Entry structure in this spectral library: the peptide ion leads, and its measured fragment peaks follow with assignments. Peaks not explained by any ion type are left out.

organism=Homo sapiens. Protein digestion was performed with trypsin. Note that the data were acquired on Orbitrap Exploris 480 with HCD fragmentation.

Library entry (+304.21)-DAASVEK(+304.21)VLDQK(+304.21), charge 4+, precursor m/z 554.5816
mz:305.2148 int:95 (cleaved tag)
mz:420.2409 int:24 (b1)
mz:451.3202 int:100 (y1)
mz:491.2789 int:15 (b2)
mz:562.3156 int:19 (b3)
mz:562.3533 int:29 (y2-NH3)
mz:579.3787 int:19 (y2)
mz:631.3373 int:35 (b4-H2O)
mz:649.3483 int:32 (b4)
mz:655.3833 int:30 (b7^2)
mz:694.4045 int:20 (y3)
mz:748.4167 int:10 (b5)
P(correct): 0.99

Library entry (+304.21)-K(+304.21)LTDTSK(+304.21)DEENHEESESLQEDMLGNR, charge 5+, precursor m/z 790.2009
mz:110.0714 int:100 (immonium H)
mz:158.0926 int:8 (y1-NH3)
mz:175.1191 int:42 (y1)
mz:305.2147 int:25 (cleaved tag)
mz:346.1835 int:29 (y3)
mz:369.2627 int:8 (b1^2)
mz:459.2675 int:25 (y4)
mz:533.8410 int:24 (b4^2)
mz:590.3077 int:53 (y5)
mz:601.3665 int:18 (b8^3)
mz:644.3809 int:9 (b9^3)
mz:687.3942 int:17 (b10^3)
mz:705.3341 int:36 (y6)
mz:725.4093 int:62 (b11^3)
mz:771.0955 int:9 (b12^3)
mz:834.3762 int:42 (y7)
mz:944.4178 int:8 (y16^2)
mz:945.4125 int:18 (y8-NH3)
mz:962.4352 int:50 (y8)
mz:1075.5190 int:21 (y9)
mz:1162.5520 int:28 (y10)
mz:1291.5902 int:10 (y11)
mz:1378.6263 int:21 (y12)
mz:1507.6689 int:15 (y13)
mz:1636.7079 int:9 (y14)
P(correct): 0.99